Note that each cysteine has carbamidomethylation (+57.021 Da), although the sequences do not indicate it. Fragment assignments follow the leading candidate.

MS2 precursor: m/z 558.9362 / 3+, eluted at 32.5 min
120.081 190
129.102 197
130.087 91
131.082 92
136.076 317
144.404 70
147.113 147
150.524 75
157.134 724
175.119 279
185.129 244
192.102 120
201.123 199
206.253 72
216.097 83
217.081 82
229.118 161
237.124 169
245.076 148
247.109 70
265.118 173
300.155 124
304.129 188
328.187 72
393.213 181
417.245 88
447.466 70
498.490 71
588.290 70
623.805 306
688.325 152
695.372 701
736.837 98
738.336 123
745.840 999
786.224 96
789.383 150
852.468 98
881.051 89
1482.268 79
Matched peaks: 175.119 y(1)+ +R; 417.245 y(3)+ +LE; 588.290 y(9)++; 623.805 y(10)++ +A; 688.325 y(11)++ +E; 745.840 y(12)++ +D; 185.129 b(2)+ +AL; 300.155 b(3)+ +D; 736.837 y(12)-H2O++; 157.134 a(2)+; 201.123 internal-LD-CO; 217.081 internal-ES; 229.118 internal-LD; 245.076 internal-DE
Candidate sequences:
- ALDEAQESREELER | 0.90
Precursor error: +0.7 ppm
Cleavages seen: 6 of 13
Organism: Sparus aurata
Residues the ladder does not order: A1-L2, Q6-E11, L12-E13

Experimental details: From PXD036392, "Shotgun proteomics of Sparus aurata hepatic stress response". Species of origin: Sparus aurata. Enzyme: trypsin. Mass spectrometer used: Q Exactive.